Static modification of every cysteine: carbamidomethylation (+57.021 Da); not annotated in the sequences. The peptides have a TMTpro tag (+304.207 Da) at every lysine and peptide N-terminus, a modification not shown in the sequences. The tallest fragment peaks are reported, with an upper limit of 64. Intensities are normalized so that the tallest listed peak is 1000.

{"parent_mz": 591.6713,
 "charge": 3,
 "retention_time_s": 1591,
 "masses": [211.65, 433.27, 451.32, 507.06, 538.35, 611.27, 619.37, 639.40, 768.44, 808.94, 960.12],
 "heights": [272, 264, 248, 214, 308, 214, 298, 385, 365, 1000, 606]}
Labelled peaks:
451.32	y1
538.35	y2
639.40	y3
768.44	y4
433.27	b1
619.37	b3
Plausible peptides:
1. QSVRTEETSK | 0.99
Modified residues: only the fixed ones | Molecular formula: C62[13C]14H131N17[15N]4O26 | Calculated mass: 1771.9925 Da | Precursor error: -0.3 ppm | Bond coverage: 6 of 9 | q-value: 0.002 | Organism: Homo sapiens

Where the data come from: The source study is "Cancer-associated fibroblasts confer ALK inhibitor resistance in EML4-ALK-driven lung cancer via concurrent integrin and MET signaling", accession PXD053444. This sample is of Homo sapiens origin. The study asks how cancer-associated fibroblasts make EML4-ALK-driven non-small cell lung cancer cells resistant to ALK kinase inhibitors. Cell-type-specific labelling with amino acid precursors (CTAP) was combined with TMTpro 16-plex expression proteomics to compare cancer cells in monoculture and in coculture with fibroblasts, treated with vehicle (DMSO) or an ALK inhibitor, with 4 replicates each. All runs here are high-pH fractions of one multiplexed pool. Experimental condition: run type: fraction series; extract: whole proteome (no phospho-enrichment); tmt channels: vehicle (DMSO) or ALK inhibitor (AL1), monoculture or coculture with fibroblasts, 4 replicates each; fraction: 11. The digestion used trypsin. The instrument used was Q Exactive.